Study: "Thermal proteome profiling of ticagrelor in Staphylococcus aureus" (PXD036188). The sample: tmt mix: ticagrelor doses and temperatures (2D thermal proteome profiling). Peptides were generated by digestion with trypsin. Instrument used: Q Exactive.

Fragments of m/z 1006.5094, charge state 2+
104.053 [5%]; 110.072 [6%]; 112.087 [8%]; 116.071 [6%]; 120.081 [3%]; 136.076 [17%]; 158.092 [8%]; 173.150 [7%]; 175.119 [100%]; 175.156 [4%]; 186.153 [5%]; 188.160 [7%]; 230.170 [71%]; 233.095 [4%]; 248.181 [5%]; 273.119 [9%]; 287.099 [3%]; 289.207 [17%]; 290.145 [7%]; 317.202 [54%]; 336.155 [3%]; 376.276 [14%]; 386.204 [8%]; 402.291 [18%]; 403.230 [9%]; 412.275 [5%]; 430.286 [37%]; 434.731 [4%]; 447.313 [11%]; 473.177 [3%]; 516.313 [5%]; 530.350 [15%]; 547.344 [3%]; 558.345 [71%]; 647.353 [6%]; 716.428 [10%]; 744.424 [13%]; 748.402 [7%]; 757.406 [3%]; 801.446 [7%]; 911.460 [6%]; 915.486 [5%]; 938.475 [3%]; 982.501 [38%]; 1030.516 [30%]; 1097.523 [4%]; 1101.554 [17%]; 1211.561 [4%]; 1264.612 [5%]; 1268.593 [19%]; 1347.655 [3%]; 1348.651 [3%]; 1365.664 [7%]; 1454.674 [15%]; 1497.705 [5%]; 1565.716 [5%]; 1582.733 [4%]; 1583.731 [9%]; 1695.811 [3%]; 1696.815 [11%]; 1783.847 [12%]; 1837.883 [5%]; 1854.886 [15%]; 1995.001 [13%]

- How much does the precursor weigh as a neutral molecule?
  2011.004 Da, the result of (m/z minus 1.00728) times 2.

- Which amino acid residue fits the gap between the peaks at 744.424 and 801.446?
  The spacing of 57.022 matches glycine (G), whose residue mass is 57.021.

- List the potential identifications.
  - (+229.16)-SLQWGNDAYTMILDR: 99%

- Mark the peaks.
  y1 (175.119), y2 (290.145), y3 (403.230), y4 (516.313), y5 (647.353), y6 (748.402), y7 (911.460), y8 (982.501), y9 (1097.523), y10 (1211.561), y11 (1268.593), y12 (1454.674), y13 (1582.733), y14 (1695.811), b1 (317.202), b2 (430.286), b3 (558.345), b4 (744.424), b5 (801.446), b6 (915.486), b7 (1030.516), b8 (1101.554), b9 (1264.612), b10 (1365.664), b14 (1837.883), y1-NH3 (158.092), y2-NH3 (273.119), y3-NH3 (386.204), y13-NH3 (1565.716), b2-H2O (412.275), b10-H2O (1347.655), a1 (289.207), a2 (402.291), a3 (530.350), a4 (716.428), internal TM (233.095), internal GND (287.099), internal AYT (336.155), internal WGND (473.177), imm M (104.053), imm R-NH3 (112.087), imm Y (136.076), intact tag (230.170), b10-H2O isotope (1348.651)

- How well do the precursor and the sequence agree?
  theoretical_mz=1006.5091; error=+0.3 ppm.

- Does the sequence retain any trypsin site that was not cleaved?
  Zero missed sites.